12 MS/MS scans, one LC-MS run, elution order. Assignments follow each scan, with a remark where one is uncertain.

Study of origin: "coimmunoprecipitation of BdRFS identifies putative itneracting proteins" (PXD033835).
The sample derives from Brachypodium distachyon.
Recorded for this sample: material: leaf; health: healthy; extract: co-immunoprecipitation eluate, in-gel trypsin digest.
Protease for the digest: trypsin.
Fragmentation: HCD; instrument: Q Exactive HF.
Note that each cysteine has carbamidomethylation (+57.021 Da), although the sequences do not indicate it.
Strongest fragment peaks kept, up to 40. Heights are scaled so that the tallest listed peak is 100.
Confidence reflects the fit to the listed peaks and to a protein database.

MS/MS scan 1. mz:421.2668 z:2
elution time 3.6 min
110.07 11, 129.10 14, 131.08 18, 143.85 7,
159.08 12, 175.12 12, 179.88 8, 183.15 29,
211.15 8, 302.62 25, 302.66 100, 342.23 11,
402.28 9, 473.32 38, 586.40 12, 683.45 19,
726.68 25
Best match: GTPIAVKR
Est. probability: 95%
Modified residues: none
Error: +1.1 ppm
Precursor neutral mass: 840.519 Da
Order taken from the database: G1-T2, V6-K7
Peak annotations: 175.12 y1; 402.28 y3; 473.32 y4; 586.40 y5; 683.45 y6; 342.23 y6²⁺; 159.08 b2; 131.08 a2

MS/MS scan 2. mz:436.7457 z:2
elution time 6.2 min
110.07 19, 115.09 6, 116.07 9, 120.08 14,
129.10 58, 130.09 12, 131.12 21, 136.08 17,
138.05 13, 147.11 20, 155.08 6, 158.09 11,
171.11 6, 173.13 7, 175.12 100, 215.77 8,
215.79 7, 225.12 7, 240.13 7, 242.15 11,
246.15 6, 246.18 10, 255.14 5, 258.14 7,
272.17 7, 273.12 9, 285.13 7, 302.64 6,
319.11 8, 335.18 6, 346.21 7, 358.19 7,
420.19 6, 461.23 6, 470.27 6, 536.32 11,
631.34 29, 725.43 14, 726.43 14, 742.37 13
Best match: LQGLDAQK
Est. probability: 85%
Could also be: another sequence or form, 15%
Modified residues: none
Error: +0.6 ppm
Precursor neutral mass: 871.477 Da
Order taken from the database: L1-Q2, G3-L4, A6-Q7
Peak annotations: 147.11 y1; 346.21 y3; 461.23 y4; 631.34 y6; 242.15 b2; 129.10 y1-H2O; 130.09 y1-NH3; 258.14 y2-NH3; 742.37 y7-NH3; 225.12 b2-NH3

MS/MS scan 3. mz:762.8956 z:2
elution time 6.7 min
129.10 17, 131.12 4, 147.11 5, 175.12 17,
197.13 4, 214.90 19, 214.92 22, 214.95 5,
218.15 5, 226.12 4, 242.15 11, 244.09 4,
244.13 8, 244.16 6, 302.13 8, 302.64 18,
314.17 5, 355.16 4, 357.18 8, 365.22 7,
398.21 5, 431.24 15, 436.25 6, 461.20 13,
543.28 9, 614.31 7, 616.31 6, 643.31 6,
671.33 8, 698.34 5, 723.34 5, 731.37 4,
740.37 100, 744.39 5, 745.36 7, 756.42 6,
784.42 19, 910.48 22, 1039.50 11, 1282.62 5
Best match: unassigned
Precursor neutral mass: 1523.777 Da

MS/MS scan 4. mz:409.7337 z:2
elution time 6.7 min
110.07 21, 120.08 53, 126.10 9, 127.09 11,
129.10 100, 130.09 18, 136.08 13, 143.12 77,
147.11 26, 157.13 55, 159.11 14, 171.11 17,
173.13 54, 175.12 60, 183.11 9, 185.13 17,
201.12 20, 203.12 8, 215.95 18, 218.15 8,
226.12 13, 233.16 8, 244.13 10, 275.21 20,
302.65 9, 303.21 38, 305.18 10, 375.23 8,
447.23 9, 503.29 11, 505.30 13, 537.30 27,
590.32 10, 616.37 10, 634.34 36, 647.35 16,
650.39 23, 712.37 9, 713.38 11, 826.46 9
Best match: ALESLSAK
Est. probability: 90%
Modified residues: none
Error: -2.1 ppm
Precursor neutral mass: 817.453 Da
Order taken from the database: A1-L2, S4-L5
Peak annotations: 147.11 y1; 218.15 y2; 305.18 y3; 505.30 y5; 634.34 y6; 185.13 b2; 129.10 y1-H2O; 130.09 y1-NH3; 201.12 y2-NH3; 157.13 a2

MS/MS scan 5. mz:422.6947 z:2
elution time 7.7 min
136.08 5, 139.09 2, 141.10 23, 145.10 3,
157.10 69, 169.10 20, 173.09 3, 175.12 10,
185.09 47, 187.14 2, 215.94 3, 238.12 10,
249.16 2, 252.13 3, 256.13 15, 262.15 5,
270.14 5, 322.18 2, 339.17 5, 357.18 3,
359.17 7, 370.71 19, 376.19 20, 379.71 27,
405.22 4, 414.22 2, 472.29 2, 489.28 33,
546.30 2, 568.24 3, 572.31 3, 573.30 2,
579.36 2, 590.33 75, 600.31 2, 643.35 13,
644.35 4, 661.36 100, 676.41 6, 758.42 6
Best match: none found
Precursor neutral mass: 843.375 Da

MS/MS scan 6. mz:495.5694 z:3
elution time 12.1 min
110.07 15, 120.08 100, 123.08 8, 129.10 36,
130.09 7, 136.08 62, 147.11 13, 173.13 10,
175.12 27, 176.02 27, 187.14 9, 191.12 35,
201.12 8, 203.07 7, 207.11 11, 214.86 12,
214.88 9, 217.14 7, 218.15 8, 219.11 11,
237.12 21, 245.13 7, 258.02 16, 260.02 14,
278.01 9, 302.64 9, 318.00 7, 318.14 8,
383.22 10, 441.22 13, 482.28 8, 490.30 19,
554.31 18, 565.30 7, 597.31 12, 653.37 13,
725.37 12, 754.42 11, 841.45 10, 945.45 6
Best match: unidentified
Precursor neutral mass: 1483.686 Da
Seems to contain ions of: FSTVIHER (2+), giving 175.12 y1; 441.22 y3; 554.31 y4; 653.37 y5; 754.42 y6; 841.45 y7

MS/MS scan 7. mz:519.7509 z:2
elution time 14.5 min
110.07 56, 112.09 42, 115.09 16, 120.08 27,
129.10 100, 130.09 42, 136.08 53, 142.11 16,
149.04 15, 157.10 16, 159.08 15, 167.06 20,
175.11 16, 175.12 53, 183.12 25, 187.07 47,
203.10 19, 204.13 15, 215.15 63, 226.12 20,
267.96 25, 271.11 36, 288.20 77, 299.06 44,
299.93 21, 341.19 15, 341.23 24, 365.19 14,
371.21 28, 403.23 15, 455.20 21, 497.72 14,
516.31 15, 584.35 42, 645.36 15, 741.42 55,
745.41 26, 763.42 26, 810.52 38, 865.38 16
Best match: none found
Precursor neutral mass: 1037.487 Da

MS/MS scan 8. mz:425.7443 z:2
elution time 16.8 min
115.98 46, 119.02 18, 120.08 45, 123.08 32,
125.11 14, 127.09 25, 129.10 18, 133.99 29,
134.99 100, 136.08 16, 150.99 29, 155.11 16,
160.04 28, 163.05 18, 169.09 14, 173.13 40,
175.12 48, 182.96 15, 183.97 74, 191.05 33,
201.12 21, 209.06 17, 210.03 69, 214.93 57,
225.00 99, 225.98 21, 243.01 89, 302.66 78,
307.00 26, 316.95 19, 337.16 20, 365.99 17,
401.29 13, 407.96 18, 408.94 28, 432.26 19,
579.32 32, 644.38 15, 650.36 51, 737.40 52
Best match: LSAFSGLR
Est. probability: 90%
Modified residues: none
Error: +3.8 ppm
Precursor neutral mass: 849.474 Da
Order taken from the database: S5-L7
Peak annotations: 175.12 y1; 432.26 y4; 579.32 y5; 650.36 y6; 737.40 y7; 201.12 b2; 173.13 a2; 120.08 imm F

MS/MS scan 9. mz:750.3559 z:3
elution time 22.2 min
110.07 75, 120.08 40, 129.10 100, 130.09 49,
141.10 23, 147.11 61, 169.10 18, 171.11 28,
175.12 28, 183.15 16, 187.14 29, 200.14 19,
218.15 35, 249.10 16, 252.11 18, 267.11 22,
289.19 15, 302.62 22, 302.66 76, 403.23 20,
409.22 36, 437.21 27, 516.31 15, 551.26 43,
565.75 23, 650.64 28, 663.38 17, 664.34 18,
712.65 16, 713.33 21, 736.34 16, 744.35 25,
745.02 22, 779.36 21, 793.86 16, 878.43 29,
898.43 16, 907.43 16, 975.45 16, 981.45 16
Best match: none found
Precursor neutral mass: 2248.046 Da

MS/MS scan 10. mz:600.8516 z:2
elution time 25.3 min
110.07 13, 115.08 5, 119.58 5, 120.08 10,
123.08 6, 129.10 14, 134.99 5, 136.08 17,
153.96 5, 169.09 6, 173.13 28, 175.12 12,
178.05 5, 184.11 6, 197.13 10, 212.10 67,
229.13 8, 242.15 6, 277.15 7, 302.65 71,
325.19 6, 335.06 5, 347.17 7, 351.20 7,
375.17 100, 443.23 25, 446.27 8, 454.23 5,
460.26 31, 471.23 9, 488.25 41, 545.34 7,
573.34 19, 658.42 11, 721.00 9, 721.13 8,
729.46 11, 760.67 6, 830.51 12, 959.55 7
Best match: no reliable match
Precursor neutral mass: 1199.689 Da

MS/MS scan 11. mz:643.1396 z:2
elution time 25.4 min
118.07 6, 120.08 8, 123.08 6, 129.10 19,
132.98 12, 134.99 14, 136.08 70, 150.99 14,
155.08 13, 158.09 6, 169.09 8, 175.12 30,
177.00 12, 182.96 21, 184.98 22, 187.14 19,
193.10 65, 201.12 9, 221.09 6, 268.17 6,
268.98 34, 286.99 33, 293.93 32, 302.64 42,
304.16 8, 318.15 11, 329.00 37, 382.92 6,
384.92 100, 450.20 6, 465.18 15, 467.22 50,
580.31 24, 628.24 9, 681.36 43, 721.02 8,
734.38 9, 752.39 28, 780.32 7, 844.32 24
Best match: unidentified
Precursor neutral mass: 1284.265 Da

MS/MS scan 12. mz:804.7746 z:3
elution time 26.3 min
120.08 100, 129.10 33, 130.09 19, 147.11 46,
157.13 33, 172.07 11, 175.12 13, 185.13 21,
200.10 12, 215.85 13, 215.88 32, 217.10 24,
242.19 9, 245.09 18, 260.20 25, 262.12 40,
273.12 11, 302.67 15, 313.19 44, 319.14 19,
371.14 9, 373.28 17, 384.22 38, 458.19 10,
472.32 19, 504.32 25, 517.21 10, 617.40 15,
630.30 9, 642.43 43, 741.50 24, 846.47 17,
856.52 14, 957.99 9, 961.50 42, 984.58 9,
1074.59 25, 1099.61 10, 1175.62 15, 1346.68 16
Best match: unidentified
Precursor neutral mass: 2411.302 Da